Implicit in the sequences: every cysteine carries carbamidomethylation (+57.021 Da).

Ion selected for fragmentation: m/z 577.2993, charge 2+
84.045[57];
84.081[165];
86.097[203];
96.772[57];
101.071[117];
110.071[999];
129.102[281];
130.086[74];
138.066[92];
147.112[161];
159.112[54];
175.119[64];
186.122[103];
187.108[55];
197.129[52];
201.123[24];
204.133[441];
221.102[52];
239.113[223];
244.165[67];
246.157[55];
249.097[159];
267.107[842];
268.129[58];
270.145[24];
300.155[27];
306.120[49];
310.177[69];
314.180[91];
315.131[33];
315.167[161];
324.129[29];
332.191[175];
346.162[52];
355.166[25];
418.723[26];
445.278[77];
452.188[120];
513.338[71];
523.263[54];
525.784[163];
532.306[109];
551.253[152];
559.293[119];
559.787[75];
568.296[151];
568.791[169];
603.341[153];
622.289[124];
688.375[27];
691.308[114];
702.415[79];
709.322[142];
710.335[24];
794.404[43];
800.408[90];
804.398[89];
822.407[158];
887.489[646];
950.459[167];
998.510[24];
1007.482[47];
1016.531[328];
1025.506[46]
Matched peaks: 147.112 [y1], 204.133 [y2], 332.191 [y3], 445.278 [y4], 532.306 [y5], 603.341 [y6], 702.415 [y7], 887.489 [y9], 1016.531 [y10], 267.107 [b2], 324.129 [b3], 452.188 [b4], 551.253 [b5], 622.289 [b6], 709.322 [b7], 355.166 [b7 2+], 822.407 [b8], 950.459 [b9], 1007.482 [b10], 129.102 [y1-H2O], 130.086 [y1-NH3], 186.122 [y2-H2O], 187.108 [y2-NH3], 314.180 [y3-H2O], 315.167 [y3-NH3], 998.510 [y10-H2O], 249.097 [b2-H2O], 306.120 [b3-H2O], 691.308 [b7-H2O], 346.162 [b7-H2O 2+], 804.398 [b8-H2O], 239.113 [a2], 523.263 [a5], 568.296 [prec-H2O 2+], 568.791 [prec-NH3 2+], 201.123 [internal-SL], 315.131 [internal-EGQ], 84.045 [imm(E-H2O)], 84.081 [imm(K-NH3)], 86.097 [imm(L/I)], 101.071 [imm(Q)], 110.071 [imm(H)]
Match: HEGQVASLQGK (confidence 0.99)
Modifications: none | Theoretical neutral mass: 1152.5887 Da | Precursor error: -4.1 ppm | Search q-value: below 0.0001 | Observed mass: 1152.584 Da

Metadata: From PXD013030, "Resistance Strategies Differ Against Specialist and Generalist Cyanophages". Sample details: organism: Synechococcus; treatment: cyanophage infection. Digestion enzyme: trypsin. Precursors were fragmented using HCD; instrument: Q Exactive.